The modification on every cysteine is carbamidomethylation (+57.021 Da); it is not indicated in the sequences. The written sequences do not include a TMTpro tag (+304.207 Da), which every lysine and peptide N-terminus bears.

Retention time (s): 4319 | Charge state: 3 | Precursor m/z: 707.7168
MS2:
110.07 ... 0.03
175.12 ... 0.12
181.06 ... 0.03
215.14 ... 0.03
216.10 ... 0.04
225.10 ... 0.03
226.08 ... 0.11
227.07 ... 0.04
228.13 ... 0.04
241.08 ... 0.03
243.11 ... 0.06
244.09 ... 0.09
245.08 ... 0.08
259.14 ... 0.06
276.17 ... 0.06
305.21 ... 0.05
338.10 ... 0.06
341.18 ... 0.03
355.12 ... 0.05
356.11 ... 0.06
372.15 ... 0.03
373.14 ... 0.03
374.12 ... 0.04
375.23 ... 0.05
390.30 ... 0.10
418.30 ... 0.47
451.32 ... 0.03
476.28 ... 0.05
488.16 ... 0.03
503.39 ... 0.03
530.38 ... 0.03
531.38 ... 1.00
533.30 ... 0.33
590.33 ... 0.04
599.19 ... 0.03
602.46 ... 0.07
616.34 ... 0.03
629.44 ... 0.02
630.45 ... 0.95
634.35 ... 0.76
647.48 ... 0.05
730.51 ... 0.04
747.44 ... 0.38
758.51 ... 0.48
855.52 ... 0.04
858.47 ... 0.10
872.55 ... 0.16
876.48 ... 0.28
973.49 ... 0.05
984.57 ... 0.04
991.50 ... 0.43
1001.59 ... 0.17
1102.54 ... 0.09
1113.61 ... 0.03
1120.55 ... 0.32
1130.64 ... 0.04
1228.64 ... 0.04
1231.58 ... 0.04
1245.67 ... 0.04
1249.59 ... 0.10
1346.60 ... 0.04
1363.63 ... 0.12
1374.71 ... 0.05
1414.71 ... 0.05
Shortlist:
  ILVQNEEDEITGTVTR (prob. 99%)
PTMs: only the fixed ones | Calculated mass: 2120.1286 Da | Intensity explained: 95% | Bond coverage: 15 of 15 | Species: Rattus norvegicus | Observed mass: 2120.129 Da
Peaks accounted for: 175.12 -> y(1), 215.14 -> internal IT, 216.10 -> internal NE-CO, 226.08 -> internal NE-H2O, 227.07 -> internal ED-H2O, 228.13 -> internal VQ, 243.11 -> internal QN, 244.09 -> internal NE, 245.08 -> internal ED, 259.14 -> y(2)-NH3, 276.17 -> y(2), 305.21 -> whole tag, 355.12 -> internal NEE-H2O, 356.11 -> internal EED-H2O, 372.15 -> internal QNE, 373.14 -> internal NEE, 374.12 -> internal EED, 375.23 -> y(3), 390.30 -> a(1), 418.30 -> b(1), 476.28 -> y(4), 488.16 -> internal NEED, 503.39 -> a(2), 531.38 -> b(2), 533.30 -> y(5), 602.46 -> a(3), 616.34 -> y(6)-H2O, 630.45 -> b(3), 634.35 -> y(6), 730.51 -> a(4), 747.44 -> y(7), 758.51 -> b(4), 855.52 -> b(5)-NH3, 858.47 -> y(8)-H2O, 872.55 -> b(5), 876.48 -> y(8), 973.49 -> y(9)-H2O, 984.57 -> b(6)-NH3, 991.50 -> y(9), 1001.59 -> b(6), 1102.54 -> y(10)-H2O, 1113.61 -> b(7)-NH3, 1120.55 -> y(10), 1130.64 -> b(7), 1228.64 -> b(8)-NH3, 1231.58 -> y(11)-H2O, 1245.67 -> b(8), 1249.59 -> y(11), 1346.60 -> y(12)-NH3, 1363.63 -> y(12), 1374.71 -> b(9)

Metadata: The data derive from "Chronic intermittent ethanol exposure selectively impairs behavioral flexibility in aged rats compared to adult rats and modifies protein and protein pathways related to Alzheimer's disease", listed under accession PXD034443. The analysed material came from Rattus norvegicus. Conditions of this sample: material: hippocampus; time: young adult (8 weeks old at start); tmt mix: ethanol gavage and water gavage rats; fraction: 18. Protease for the digest: trypsin. Instrument for these spectra: Q Exactive HF.